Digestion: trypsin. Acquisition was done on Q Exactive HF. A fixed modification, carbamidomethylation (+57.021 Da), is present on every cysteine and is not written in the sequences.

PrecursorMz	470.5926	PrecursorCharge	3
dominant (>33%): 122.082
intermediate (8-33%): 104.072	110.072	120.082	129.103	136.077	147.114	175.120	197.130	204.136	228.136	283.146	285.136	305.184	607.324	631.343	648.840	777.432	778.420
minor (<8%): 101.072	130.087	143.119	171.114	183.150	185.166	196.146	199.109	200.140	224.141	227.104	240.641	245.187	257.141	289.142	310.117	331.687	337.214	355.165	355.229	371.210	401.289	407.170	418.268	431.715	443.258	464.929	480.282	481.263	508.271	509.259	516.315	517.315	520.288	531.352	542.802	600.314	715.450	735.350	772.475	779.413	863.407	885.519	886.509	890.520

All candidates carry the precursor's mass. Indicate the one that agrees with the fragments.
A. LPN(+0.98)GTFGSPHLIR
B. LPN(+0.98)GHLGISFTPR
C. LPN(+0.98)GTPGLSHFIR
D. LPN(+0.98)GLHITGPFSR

B = LPN(+0.98)GHLGISFTPR. b and y ions matched in the spectrum: 5 for A, 8 for B, 4 for C and 5 for D.

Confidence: near certain, 98%
Peak labels: 120.082 is imm F; 607.324 is y5; 777.432 is y7; 110.072 is imm H; 648.840 is y12^2+; 175.120 is y1; 890.520 is y8; 407.170 is internal PN(+0.98)GH; 310.117 is internal N(+0.98)GH; 600.314 is y11^2+; 542.802 is y10^2+; 520.288 is y4; 183.150 is a2